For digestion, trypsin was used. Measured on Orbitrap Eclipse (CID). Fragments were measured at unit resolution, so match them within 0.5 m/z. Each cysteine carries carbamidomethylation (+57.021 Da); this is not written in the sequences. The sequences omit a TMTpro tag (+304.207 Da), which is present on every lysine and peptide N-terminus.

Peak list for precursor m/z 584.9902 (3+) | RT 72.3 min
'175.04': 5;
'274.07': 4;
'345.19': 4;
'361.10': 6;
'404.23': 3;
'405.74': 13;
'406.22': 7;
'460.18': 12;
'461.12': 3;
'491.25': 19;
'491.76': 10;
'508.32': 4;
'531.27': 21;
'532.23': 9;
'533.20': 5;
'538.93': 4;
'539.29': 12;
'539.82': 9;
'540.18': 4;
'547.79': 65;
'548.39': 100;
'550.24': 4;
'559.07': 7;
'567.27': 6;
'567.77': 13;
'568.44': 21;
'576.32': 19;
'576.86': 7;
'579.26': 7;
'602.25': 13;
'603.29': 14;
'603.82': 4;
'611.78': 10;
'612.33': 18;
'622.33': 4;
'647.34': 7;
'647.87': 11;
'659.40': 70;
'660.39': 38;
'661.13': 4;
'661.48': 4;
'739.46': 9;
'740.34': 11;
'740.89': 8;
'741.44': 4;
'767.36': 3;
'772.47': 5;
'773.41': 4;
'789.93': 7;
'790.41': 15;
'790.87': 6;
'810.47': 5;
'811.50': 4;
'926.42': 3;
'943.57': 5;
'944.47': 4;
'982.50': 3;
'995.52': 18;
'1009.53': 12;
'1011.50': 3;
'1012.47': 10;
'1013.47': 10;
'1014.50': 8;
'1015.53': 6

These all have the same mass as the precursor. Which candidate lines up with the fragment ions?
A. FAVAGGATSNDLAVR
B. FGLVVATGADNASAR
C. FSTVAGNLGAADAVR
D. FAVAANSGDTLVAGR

Answer: C
b and y ion matches: 5 for A, 3 for B, 13 for C and 3 for D.

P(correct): 99%
Assignments:
175.04 → y1
274.07 → y2
345.19 → y3
405.74 → b5++
460.18 → y4
461.12 → y4 isotope
491.25 → b7++
531.27 → y5
532.23 → y5 isotope
539.29 → b2
547.79 → b8++
567.27 → b9-H2O++
576.32 → b9++
602.25 → y6
603.29 → b10-H2O++ or b10-NH3++
611.78 → b10++
622.33 → b3-H2O
647.34 → b11++
659.40 → y7
660.39 → y7 isotope
739.46 → b4
740.34 → b13++
772.47 → y8
790.41 → b14++
810.47 → b5
926.42 → y10-NH3
943.57 → y10